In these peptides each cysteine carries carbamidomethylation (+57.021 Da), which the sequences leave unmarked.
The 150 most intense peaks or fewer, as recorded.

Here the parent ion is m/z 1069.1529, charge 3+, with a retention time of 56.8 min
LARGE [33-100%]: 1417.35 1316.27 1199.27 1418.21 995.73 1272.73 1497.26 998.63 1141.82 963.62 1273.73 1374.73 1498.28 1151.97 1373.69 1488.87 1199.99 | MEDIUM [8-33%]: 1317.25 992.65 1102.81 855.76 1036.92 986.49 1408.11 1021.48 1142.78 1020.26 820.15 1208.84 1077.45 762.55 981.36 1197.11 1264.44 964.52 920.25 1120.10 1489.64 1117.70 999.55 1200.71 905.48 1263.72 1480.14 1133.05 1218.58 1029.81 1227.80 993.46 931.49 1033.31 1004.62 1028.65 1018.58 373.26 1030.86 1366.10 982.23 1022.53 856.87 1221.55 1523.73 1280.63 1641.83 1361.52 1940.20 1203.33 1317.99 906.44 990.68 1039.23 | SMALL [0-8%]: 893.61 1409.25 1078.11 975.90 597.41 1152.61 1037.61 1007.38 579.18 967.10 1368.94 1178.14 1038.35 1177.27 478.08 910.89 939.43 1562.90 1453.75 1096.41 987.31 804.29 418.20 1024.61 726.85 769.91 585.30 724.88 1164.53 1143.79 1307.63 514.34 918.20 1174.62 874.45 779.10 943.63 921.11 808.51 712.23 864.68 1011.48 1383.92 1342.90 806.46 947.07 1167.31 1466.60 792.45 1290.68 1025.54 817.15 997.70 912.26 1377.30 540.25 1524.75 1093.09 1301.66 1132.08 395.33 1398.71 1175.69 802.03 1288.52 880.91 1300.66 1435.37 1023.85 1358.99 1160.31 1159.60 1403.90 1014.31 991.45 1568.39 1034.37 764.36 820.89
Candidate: VLCSDSFDENLSEADASRLDETQSEFIK [firm]
Calculated mass: 3204.4405 Da; Intensity explained: 38%; Protein match: Flagellar attachment zone protein 1 conserved domain-containing protein (TCDM_00046, V5BXV4); Stretches of unproven order: V1-L2, A16-L19, E21-K28
Peak assignments: 373.26 b(3); 762.55 y(13)(2+); 820.15 y(14)(2+); 855.76 y(15)(2+); 920.25 y(16)(2+); 963.62 y(17)(2+); 981.36 y(8); 982.23 y(8) isotope; 998.63 y(26)(3+) or b(18)(2+); 1020.26 y(18)(2+); 1077.45 y(19)(2+); 1096.41 y(9); 1141.82 y(20)(2+); 1199.27 y(21)(2+); 1272.73 y(22)(2+); 1280.63 b(11); 1316.27 y(23)(2+); 1373.69 y(24)(2+); 1408.11 y(25)-H2O(2+); 1417.35 y(25)(2+); 1497.26 y(26)(2+); 1523.73 y(13); 1524.75 y(13) isotope

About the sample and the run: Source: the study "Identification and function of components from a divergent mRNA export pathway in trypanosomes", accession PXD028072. Sample from Trypanosoma cruzi Dm28c. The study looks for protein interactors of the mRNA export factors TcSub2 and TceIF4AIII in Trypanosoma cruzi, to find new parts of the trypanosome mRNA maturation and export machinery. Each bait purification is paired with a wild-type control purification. Recorded for this sample: strain: Dm28c; genotype: wild type. Protease: trypsin. The measurements were made on LTQ Orbitrap XL ETD. MS2 resolution: low (0.5 m/z tolerance).